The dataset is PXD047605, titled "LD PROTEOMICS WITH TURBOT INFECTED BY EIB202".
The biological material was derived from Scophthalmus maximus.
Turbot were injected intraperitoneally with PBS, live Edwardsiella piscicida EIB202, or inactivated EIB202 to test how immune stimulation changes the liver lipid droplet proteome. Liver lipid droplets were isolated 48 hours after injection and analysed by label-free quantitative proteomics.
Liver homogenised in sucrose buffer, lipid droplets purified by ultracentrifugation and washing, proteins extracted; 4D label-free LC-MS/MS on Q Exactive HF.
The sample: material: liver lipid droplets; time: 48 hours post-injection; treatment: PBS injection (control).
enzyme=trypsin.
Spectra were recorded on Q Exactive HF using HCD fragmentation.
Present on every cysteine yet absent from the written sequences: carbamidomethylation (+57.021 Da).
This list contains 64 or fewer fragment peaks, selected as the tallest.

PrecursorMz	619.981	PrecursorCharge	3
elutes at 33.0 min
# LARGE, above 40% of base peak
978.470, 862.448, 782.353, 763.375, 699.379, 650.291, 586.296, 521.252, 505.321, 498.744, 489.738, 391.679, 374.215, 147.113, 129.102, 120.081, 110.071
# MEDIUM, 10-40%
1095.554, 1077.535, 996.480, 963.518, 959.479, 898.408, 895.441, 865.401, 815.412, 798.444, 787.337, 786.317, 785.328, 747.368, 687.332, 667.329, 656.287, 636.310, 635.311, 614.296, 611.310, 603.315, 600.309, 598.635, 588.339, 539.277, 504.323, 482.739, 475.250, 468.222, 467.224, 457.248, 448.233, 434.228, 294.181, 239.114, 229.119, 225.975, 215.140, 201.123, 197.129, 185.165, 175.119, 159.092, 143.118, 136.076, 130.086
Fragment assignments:
175.119: y1+
374.215: y4+
521.252: y5+
650.291: y6+
763.375: y7+
862.448: y8+
815.412: y15++
229.119: b2+
467.224: b4+
635.311: b6+
782.353: b7+
391.679: b7++
895.441: b8+
996.480: b9+
498.744: b9++
1095.554: b10+
586.296: y6-CH4SO+
699.379: y7-CH4SO+
798.444: y8-CH4SO+
603.315: y11-H2O++
978.470: b9-H2O+
489.738: b9-H2O++
1077.535: b10-H2O+
539.277: b10-H2O++
201.123: a2+
614.296: p-NH3+++
197.129: int. IT-H2O
215.140: int. IT
239.114: int. TH
110.071: imm. H
Suggested sequence: LDTHPAM[+15.9949]ITVLEM[+15.9949]GAAR
Reliability: 99%
Calculated monoisotopic mass: 1856.9125 Da; Intensity explained: 60%; Bonds covered: 11 of 16; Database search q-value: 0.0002; Measured neutral mass: 1856.921 Da